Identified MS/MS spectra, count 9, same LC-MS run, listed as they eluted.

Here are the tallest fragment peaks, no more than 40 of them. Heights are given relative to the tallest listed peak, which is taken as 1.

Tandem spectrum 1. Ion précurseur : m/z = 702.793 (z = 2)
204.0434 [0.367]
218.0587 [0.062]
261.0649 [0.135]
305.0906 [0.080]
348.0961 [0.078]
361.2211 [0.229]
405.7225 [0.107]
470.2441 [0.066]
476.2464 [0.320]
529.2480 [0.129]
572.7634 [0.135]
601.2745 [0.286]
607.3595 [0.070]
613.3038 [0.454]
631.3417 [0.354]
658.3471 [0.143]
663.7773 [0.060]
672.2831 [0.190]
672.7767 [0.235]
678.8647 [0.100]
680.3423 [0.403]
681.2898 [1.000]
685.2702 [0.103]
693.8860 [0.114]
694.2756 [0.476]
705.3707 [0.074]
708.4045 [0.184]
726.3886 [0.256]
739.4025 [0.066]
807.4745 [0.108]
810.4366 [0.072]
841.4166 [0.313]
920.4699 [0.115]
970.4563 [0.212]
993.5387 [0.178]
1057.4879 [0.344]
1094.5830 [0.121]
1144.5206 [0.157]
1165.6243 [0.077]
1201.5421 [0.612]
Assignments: y3 +SVR (361.22); y4 +D (476.25); y5 +H (613.30); y6 +L (726.39); y7 +D (841.42); y8 +E (970.46); y9 +S (1057.49); y9²⁺ (529.25); y10 +S (1144.52); y10²⁺ (572.76); y11 +G (1201.54); y11²⁺ (601.27); b1 +[Carbamyl]-C[Carbamidomethyl] (204.04); b2 +G (261.06); b3 +S (348.10); p-NH3²⁺ (694.28)
Candidates:
1) [Carbamyl]-C[Carbamidomethyl]GSSEDLHDSVR (0.99)
Matched intensity: 52%; Measured neutral mass: 1403.571 Da

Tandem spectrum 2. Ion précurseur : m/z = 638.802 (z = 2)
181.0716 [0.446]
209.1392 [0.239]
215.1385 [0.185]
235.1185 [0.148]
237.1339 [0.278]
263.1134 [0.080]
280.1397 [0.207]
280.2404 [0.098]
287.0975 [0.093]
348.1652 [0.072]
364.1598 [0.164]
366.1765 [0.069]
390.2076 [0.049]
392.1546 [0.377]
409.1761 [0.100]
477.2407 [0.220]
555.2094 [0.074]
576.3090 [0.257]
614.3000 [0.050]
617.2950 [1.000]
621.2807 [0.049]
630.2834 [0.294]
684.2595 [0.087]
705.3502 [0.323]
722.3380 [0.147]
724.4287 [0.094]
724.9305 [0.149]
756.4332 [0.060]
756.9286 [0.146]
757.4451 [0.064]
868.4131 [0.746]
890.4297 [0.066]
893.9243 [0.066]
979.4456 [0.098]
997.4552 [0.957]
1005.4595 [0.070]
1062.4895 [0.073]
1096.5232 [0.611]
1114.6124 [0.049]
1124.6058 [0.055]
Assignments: y3 +SQR (390.21); y4 +S (477.24); y5 +V (576.31); y6 +E (705.35); y7 +Y (868.41); y8 +E (997.46); y9 +V (1096.52); b1 +[Carbamyl]-H (181.07); b2 +V (280.14); y8-H2O (979.45); p-NH3²⁺ (630.28)
Candidates:
1) [Carbamyl]-HVEYEVSSQR (0.99)
Matched intensity: 50%; Measured neutral mass: 1275.589 Da

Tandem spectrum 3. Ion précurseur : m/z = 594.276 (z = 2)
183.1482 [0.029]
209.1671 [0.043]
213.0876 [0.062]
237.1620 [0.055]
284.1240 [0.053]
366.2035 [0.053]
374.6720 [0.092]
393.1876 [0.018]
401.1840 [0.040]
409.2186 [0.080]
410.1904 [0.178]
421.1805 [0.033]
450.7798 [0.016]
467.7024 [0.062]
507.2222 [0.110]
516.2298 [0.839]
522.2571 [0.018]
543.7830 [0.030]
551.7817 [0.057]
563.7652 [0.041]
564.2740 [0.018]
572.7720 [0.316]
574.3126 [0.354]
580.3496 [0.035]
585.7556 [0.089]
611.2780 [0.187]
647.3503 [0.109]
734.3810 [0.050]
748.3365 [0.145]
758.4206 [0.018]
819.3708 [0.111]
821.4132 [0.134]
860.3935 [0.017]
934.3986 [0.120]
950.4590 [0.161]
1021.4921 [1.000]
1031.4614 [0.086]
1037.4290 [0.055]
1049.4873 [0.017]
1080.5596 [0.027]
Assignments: y3 +YAR (409.22); y5 +SD (611.28); y6 +H (748.34); y6²⁺ (374.67); y7 +A (819.37); y7²⁺ (410.19); y8 +D (934.40); y8²⁺ (467.70); y9 +P (1031.46); y9²⁺ (516.23); b9²⁺ (507.22); y7-H2O²⁺ (401.18); int. PD (213.09); int. PDA (284.12); int. PDAH (421.18)
Candidates:
1) [Carbamyl]-LPDAHSDYAR (0.99)
Matched intensity: 44%; Measured neutral mass: 1186.537 Da

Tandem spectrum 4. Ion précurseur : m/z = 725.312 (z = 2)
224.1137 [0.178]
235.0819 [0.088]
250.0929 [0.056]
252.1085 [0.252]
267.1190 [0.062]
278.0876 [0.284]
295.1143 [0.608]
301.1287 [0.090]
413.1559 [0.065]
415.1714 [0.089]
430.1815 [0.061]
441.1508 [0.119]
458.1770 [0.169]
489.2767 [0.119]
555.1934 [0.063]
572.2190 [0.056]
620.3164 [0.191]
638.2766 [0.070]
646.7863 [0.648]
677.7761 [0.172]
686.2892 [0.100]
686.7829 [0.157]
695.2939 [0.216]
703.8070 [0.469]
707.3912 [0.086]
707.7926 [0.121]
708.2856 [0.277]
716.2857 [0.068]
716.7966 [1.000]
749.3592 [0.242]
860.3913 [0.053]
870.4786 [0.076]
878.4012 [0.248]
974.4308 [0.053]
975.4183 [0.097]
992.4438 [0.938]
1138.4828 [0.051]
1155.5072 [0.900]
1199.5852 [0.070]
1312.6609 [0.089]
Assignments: y4 (489.28); y5 +M (620.32); y6 +E (749.36); y7 +E (878.40); y8 +N (992.44); y9 +Y (1155.51); y10²⁺ +H (646.79); b2 +[Carbamyl]-NH (295.11); b3 +Y (458.18); b4 +N (572.22); y7-H2O (860.39); y8-H2O (974.43); y8-NH3 (975.42); y9-NH3 (1138.48); y10-NH3²⁺ (638.28); b2-NH3 (278.09); b3-NH3 (441.15); b4-NH3 (555.19); a2 (267.12); a3 (430.18); p-NH3²⁺ (716.80); int. HY (301.13); int. HYN (415.17)
Candidates:
1) [Carbamyl]-NHYNEEMSNLR (0.99)
Matched intensity: 71%; Measured neutral mass: 1448.609 Da

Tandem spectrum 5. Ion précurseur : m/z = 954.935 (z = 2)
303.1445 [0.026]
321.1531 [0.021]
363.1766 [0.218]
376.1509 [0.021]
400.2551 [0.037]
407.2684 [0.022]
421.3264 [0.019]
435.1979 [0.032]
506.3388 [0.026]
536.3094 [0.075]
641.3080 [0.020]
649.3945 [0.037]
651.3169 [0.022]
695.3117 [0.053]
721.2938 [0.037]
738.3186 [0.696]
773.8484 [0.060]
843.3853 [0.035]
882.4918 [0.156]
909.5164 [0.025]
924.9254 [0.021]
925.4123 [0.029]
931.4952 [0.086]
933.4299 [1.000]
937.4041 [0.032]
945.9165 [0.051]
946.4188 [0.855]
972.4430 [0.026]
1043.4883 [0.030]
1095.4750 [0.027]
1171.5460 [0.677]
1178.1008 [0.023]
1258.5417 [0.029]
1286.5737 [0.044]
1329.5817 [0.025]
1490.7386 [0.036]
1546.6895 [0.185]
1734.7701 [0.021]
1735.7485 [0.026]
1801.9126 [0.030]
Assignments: y5 (651.32); y8 +SAY (972.44); y9 +A (1043.49); y11 +GA (1171.55); y12 +D (1286.57); y14 +PY (1546.69); y14²⁺ (773.85); b2 +[Carbamyl]-YR (363.18); b5 +PYD (738.32); b10 (1095.48); b11 +Y (1258.54); b12 +A (1329.58); y2-NH3 (321.15); y3-NH3 (435.20); y15-NH3²⁺ (843.39); b5-NH3 (721.29); p-NH3²⁺ (946.42); int. PYD (376.15)
Candidates:
1) [Carbamyl]-YRPYDGAASAYAQNYR (0.99)
Matched intensity: 62%; Measured neutral mass: 1907.855 Da

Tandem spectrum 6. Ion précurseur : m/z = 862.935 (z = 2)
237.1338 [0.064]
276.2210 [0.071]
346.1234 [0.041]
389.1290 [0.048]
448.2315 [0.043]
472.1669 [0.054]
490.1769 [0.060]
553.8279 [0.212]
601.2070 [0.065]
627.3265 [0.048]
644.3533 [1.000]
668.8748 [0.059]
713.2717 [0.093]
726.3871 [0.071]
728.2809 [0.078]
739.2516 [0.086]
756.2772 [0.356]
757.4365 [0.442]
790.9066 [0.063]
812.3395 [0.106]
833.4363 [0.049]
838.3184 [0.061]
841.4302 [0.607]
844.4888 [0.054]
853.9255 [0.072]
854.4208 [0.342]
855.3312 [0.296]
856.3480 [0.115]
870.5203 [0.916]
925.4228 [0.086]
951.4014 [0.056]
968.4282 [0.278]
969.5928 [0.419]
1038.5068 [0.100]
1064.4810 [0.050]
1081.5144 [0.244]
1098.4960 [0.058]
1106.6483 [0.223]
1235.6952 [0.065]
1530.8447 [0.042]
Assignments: y3 +C[Carbamidomethyl]LR (448.23); y5 +PV (644.35); y6 +I (757.44); y7 +I (870.52); y8 +V (969.59); y9 +H (1106.65); y9²⁺ (553.83); y10 +E (1235.70); y11²⁺ +T (668.87); y12²⁺ +D (726.39); y13²⁺ +E (790.91); b3 +[Carbamyl]-TED (389.13); b4 +T (490.18); b6 +EH (756.28); b8 +VI (968.43); b9 +I (1081.51); y5-NH3 (627.33); b4-H2O (472.17); b5-H2O (601.21); a6 (728.28); p-H2O²⁺ (853.93); p-NH3²⁺ (854.42); int. HV (237.13); int. EDT (346.12)
Candidates:
1) [Carbamyl]-TEDTEHVIIPVC[Carbamidomethyl]LR (0.99)
Matched intensity: 73%; Measured neutral mass: 1723.855 Da

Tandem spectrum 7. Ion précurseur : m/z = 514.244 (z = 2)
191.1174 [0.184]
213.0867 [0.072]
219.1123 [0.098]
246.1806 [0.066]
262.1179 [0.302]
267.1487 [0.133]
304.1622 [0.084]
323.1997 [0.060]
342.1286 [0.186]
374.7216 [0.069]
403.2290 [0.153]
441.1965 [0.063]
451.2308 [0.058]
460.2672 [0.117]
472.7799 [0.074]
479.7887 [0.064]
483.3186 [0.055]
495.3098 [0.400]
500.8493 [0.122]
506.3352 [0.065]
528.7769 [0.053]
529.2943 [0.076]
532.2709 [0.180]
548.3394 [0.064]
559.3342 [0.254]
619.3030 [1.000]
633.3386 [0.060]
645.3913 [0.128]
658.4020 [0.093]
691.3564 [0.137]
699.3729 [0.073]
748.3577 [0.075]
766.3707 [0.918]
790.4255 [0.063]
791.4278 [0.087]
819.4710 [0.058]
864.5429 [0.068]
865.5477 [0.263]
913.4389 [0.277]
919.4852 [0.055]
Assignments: y2 +ER (304.16); y3 +V (403.23); y4 +E (532.27); y5 +S (619.30); y6 +F (766.37); y7 +F (913.44); b2 +[Carbamyl]-AF (262.12); y6-H2O (748.36)
Candidates:
1) [Carbamyl]-AFFSEVER (0.99)
Matched intensity: 47%; Measured neutral mass: 1026.473 Da

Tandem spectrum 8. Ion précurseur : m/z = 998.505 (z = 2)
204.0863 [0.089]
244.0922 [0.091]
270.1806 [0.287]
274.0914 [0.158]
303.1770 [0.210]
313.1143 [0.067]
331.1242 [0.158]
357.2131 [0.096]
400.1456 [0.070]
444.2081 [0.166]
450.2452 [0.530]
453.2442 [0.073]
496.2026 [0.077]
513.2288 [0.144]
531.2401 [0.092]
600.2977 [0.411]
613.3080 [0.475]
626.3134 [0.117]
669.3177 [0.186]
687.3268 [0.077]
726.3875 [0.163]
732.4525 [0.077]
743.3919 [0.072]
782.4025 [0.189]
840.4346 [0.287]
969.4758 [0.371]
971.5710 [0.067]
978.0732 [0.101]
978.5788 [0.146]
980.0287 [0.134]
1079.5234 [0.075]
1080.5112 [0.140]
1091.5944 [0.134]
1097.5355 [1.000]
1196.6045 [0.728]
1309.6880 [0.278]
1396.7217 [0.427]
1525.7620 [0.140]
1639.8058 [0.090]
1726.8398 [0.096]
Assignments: y2 +QR (303.18); y3 +F (450.25); y4 +Y (613.31); y5 +L (726.39); y6 +N (840.43); y7 +E (969.48); y8 +Q (1097.54); y9 +V (1196.60); y10 +L (1309.69); y11 +S (1396.72); y12 +E (1525.76); y13 +N (1639.81); y14 +S (1726.84); b2 +[Carbamyl]-IL (270.18); b3 +S (357.21); b5 +NE (600.30); b6 +S (687.33); y8-H2O (1079.52); y8-NH3 (1080.51); b4-H2O (453.24); b6-H2O (669.32); b7-H2O (782.40); int. NE (244.09); int. SNE-H2O (313.11); int. SNE (331.12); int. LSNE (444.21)
Candidates:
1) [Carbamyl]-ILSNESLVQENLYFQR (0.99)
Matched intensity: 82%; Measured neutral mass: 1994.995 Da

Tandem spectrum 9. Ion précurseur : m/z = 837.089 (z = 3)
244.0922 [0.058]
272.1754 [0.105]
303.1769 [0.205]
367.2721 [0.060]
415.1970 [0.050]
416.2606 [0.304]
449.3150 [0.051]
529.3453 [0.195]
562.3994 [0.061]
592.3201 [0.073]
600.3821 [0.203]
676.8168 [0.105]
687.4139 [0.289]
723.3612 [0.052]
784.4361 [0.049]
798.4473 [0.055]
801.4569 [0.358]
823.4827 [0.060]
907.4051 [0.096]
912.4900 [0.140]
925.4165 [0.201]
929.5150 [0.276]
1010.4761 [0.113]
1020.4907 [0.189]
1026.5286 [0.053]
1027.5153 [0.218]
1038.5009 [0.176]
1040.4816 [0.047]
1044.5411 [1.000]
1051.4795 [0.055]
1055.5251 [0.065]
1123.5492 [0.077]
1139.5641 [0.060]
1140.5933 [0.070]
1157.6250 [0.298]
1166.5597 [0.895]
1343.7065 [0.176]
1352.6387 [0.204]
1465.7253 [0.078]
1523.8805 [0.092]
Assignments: y2 +QR (303.18); y3 +L (416.26); y4 +L (529.35); y5 +A (600.38); y6 +S (687.41); y7 +N (801.46); y8 +Q (929.52); y9 +D (1044.54); y10 +I (1157.63); y11 +W (1343.71); b5 (592.32); b6 +M (723.36); b8 +DS (925.42); b9 +L (1038.50); b10 +Q (1166.56); b11 +W (1352.64); b11²⁺ (676.82); b12 +I (1465.73); y7-NH3 (784.44); y8-NH3 (912.49); y9-H2O (1026.53); y9-NH3 (1027.52); y10-NH3 (1140.59); b8-H2O (907.41); b9-H2O (1020.49); int. DQ (244.09); int. WID (415.20)
Candidates:
1) [Carbamyl]-ILNAHMDSLQWIDQNSALLQR (0.99)
Matched intensity: 87%; Measured neutral mass: 2508.245 Da

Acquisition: The material is from Homo sapiens. Digest: trypsin. Fragmentation was done with HCD.